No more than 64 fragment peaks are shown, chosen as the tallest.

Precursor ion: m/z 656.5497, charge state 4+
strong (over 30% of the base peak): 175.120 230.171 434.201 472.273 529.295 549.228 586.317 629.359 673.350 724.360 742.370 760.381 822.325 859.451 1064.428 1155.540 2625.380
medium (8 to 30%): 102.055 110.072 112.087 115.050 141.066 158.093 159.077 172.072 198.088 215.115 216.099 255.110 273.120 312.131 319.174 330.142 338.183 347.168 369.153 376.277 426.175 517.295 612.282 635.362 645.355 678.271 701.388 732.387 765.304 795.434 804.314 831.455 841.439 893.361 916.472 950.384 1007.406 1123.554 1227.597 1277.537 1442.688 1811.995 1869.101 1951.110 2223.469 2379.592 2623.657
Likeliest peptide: (+229.16)-GGGAGGSSVGTGGGGTGGVGGGAGSEDSGDR
Assignment confidence: 99%
Runners-up: -
Modifications: a TMT 6/10/11-plex tag on the N-terminus
Monoisotopic mass: 2622.1705 Da
Precursor error: -0.3 ppm
Bonds covered: 19 of 30
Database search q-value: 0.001
Source protein: E3 ubiquitin-protein ligase RING1 (RING1, Q06587)
Residues: 205-235
Precursor neutral mass: 2622.170 Da
Residues the ladder does not order: G1-A4, T11-T16, G17-V19, G29-D30
Peaks accounted for:
* 742.370 = b8-H2O
* 760.381 = b8
* 1064.428 = y12
* 586.317 = b6
* 175.120 = y1
* 434.201 = y4
* 822.325 = y8
* 230.171 = whole tag
* 529.295 = b5
* 859.451 = b9
* 549.228 = y5
* 673.350 = b7
* 472.273 = b4
* 1442.688 = b18-H2O
* 765.304 = y7
* 841.439 = b9-H2O
* 678.271 = y6
* 1007.406 = y11
* 172.072 = int(GGG)
* 732.387 = a8
* 950.384 = y10
* 198.088 = int(GTG-H2O)
* 831.455 = a9
* 159.077 = int(GT)
* 273.120 = y2-NH3
* 158.093 = y1-NH3
* 330.142 = y3-NH3
* 141.066 = int(GT-H2O)
* 893.361 = y9
* 216.099 = int(GTG)
* 112.087 = R-NH3 immonium
* 115.050 = int(GG)
* 916.472 = b10
* 645.355 = a7
* 347.168 = y3
* 1277.537 = y15
* 1227.597 = b15-H2O
* 102.055 = E immonium
* 804.314 = y8-H2O

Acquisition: The sample comes from Homo sapiens. Sample details: strain: iPSC line with NKX2-1 GFP and SFTPC tdTomato reporters; material: iPSC-derived alveolar epithelial type 2 cells; genotype: doxycycline-inducible KRAS G12D in AAVS1; extract: whole proteome; tmt mix: doxycycline vs vehicle. The digesting enzyme was trypsin. Mass spectrometer used: Q Exactive HF-X. Charge deconvolution was applied to those fragments whose charge was readable.